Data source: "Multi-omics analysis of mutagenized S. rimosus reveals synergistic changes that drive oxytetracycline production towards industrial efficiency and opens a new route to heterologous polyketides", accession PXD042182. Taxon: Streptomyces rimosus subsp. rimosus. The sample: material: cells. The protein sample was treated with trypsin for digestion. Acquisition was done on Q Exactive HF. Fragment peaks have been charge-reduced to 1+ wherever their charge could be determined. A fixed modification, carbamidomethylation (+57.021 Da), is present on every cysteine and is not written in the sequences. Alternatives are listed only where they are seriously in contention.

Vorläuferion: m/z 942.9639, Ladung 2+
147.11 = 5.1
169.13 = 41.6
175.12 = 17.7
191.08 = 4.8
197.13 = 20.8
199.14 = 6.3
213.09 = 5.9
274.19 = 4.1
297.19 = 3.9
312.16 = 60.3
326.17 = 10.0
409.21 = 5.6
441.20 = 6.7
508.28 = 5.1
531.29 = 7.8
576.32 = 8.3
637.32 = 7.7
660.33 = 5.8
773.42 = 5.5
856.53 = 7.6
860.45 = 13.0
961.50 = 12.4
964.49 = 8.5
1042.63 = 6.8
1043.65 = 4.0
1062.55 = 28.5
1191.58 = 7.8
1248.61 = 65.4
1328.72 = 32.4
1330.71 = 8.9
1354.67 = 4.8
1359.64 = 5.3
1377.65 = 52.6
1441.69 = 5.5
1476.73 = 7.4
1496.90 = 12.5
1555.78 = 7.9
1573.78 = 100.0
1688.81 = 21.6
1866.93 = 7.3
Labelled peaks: 1573.78 y14 | 1248.61 y11 | 312.16 b3 | 1377.65 y12 | 169.13 a2 | 1062.55 y9 | 1688.81 y15 | 197.13 b2 | 175.12 y1 | 860.45 y7 | 961.50 y8 | 326.17 internal PVE | 1555.78 y14-H2O | 1191.58 y10 | 531.29 y4 | 637.32 b6 | 1476.73 y13 | 441.20 internal DPVE | 213.09 internal DP | 660.33 y5 | 409.21 b4 | 773.42 y6 | 1359.64 y12-H2O | 508.28 b5 | 274.19 y2
Call: PVDPVEGETTSLEEQVR
Confidence: high, 99%
Modifications: none; Formula: C79H129N21O32; Monoisotopic mass: 1883.9113 Da; Bond coverage: 14 of 16; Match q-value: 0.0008; Source protein: YDG/SRA domain protein (SRIMR7_21325, A0ABY3Z3Z6); Residues: 126-142; Organism: Streptomyces rimosus; Observed mass: 1883.913 Da; Order taken from the database: P1-V2, E14-Q15